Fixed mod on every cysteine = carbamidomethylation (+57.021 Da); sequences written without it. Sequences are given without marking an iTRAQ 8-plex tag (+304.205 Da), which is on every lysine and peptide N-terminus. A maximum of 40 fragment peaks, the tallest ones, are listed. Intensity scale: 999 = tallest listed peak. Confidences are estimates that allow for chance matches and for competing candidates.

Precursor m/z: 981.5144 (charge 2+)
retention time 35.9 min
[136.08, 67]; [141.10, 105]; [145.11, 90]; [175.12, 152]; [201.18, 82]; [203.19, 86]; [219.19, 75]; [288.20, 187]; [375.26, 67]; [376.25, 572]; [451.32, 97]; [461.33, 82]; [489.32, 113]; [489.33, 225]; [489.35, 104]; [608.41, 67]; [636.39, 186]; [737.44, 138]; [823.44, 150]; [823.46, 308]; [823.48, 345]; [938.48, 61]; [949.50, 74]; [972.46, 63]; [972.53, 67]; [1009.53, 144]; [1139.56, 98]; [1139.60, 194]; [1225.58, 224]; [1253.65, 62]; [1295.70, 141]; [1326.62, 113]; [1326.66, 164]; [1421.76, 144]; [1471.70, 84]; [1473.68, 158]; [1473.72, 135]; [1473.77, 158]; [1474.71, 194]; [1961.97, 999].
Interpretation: AIFTSEADIGTYTIR (confidence 99%)
Mods: only the fixed ones
Chemical formula: C81[13C]7H140N21[15N]O28
Monoisotopic mass: 1961.0413 Da
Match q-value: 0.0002
From protein: NmrA-like domain-containing protein (Ahy_A08g037518, A0A445BR63)
Neutral mass: 1961.014 Da
Interpreted peaks:
288.20  y2
823.46  y7
938.48  y8
1009.53  y9
1225.58  y11
1326.66  y12
1473.72  y13
376.25  b1
489.33  b2
636.39  b3
737.44  b4
1139.60  b8
608.41  a3
972.53  precursor-18^2+
136.08  imm(Y)

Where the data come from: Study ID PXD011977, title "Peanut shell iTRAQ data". Taxonomy: Arachis hypogaea. Conditions of this sample: run type: fraction series; material: shell; extract: high-pH reversed-phase peptide fraction; itraq channels: mixed treatment conditions. The digesting enzyme was trypsin. MS instrument: TripleTOF 5600.